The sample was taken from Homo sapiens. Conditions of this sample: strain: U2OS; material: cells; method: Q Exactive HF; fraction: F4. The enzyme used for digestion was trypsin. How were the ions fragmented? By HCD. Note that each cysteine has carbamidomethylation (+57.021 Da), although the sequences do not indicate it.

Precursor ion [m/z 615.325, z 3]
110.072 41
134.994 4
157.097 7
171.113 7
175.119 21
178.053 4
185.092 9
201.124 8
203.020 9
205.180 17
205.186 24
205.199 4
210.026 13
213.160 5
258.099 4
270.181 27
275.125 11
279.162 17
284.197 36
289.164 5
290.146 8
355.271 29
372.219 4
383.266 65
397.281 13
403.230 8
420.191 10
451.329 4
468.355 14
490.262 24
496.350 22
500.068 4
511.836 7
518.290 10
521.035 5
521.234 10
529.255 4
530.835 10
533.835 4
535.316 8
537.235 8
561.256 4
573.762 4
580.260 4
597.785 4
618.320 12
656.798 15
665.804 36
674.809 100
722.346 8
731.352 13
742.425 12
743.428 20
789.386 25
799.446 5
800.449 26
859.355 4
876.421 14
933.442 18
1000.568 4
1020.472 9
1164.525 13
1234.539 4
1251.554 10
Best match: LGLVIPSSGSGSGNQSIDR, very high
PTMs: none
Bonds covered: 15 of 18
Protein match: Zinc finger and BTB domain-containing protein 21 (ZBTB21, Q9ULJ3)
Residues: 313-331
Species: Homo sapiens
Observed mass: 1842.953 Da
Fragment ions:
110.072 41 ?
134.994 4 ?
157.097 7 internal PS-CO
171.113 7 b2
175.119 21 y1
178.053 4 ?
185.092 9 internal PS
201.124 8 internal SI
203.020 9 ?
205.180 17 ?
205.186 24 ?
205.199 4 ?
210.026 13 ?
213.160 5 internal LV
258.099 4 ?
270.181 27 internal GLV
275.125 11 ?
279.162 17 ?
284.197 36 b3
289.164 5 ?
290.146 8 y2
355.271 29 a4
372.219 4 ?
383.266 65 b4
397.281 13 ?
403.230 8 y3
420.191 10 ?
451.329 4 ?
468.355 14 a5
490.262 24 y4
496.350 22 b5
500.068 4 ?
511.836 7 ?
518.290 10 ?
521.035 5 ?
521.234 10 ?
529.255 4 ?
530.835 10 ?
533.835 4 ?
535.316 8 ?
537.235 8 ?
561.256 4 ?
573.762 4 y12-H2O^2
580.260 4 ?
597.785 4 ?
618.320 12 y5
656.798 15 ?
665.804 36 y14-H2O^2
674.809 100 y14^2
722.346 8 y15-H2O^2
731.352 13 y15^2
742.425 12 ?
743.428 20 ?
789.386 25 y7
799.446 5 ?
800.449 26 ?
859.355 4 ?
876.421 14 y8
933.442 18 y9
1000.568 4 ?
1020.472 9 y10
1164.525 13 y12
1234.539 4 y13-NH3
1251.554 10 y13